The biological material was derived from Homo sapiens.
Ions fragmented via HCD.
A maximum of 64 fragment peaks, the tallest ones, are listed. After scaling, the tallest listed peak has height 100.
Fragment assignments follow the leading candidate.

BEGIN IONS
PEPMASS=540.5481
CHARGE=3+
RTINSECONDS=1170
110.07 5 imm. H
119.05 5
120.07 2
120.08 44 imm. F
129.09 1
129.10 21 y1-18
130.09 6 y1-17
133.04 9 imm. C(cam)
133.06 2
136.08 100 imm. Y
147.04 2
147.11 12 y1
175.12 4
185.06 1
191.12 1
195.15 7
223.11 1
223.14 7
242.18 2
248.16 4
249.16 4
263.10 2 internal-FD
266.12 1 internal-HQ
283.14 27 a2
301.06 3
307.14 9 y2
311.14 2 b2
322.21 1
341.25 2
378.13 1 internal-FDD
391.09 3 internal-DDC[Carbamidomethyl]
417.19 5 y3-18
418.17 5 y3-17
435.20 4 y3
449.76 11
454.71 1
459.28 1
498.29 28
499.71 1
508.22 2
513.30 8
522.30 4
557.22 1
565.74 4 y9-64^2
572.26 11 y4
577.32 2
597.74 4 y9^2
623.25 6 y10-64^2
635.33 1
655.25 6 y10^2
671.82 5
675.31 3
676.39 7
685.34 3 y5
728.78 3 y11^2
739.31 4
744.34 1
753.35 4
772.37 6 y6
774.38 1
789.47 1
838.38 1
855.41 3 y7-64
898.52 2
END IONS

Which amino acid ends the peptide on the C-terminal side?
Lysine, K.

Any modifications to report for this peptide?
Yes, the peptide bears carbamidomethylation on C5, oxidation on M6 and carbamidomethylation on C11.

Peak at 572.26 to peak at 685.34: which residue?
Gap of 113.08 observed, consistent with residue mass 113.08 for leucine or isoleucine (L/I).

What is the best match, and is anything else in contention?
- YFDDC[Carbamidomethyl]M[Oxidation]SIHQC[Carbamidomethyl]K - 99%

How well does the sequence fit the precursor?
Using the theoretical m/z of 540.5478, one obtains an error of +0.6 ppm.

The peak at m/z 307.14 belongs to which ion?
m/z: 307.14 | Ion: y2 | Description: the last 2 residues (CK), charge 1+

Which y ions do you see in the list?
y1, y2, y3, y4, y5, y6, y9, y10 and y11.